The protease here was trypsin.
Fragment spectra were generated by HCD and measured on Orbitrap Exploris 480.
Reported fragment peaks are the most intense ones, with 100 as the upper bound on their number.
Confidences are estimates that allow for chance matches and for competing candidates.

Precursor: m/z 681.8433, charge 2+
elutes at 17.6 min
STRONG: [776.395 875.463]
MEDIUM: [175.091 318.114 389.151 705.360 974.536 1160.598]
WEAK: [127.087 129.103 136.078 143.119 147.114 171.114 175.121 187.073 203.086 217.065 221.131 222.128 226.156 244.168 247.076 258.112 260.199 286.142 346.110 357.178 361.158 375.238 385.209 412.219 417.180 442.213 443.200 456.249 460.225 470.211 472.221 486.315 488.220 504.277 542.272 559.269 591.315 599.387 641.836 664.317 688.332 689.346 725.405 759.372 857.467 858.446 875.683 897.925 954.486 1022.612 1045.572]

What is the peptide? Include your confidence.
AMDAVVANSETVR
Reliability: 0.99
Could also be: none

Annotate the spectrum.
y8+ 875.463, y7+ 776.395, b3+ 318.114, b4+ 389.151, y9+ 974.536, y6+ 705.360, y11+ 1160.598, a2+ 175.091, b5+ 488.220, b2+ 203.086, y10+ 1045.572, int. DAV 286.142, a5+ 460.225, y5+ 591.315, a4+ 361.158, y1+ 175.121, y8-NH3+ 858.446, int. DA 187.073, int. AV 171.114, int. MD 247.076, y4+ 504.277, y3+ 375.238, int. AV-CO 143.119, y6-NH3+ 688.332, int. DAVV 385.209, b5-H2O+ 470.211, y7-NH3+ 759.372

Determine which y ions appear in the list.
y1, y3, y4, y5, y6, y7, y8, y9, y10 and y11.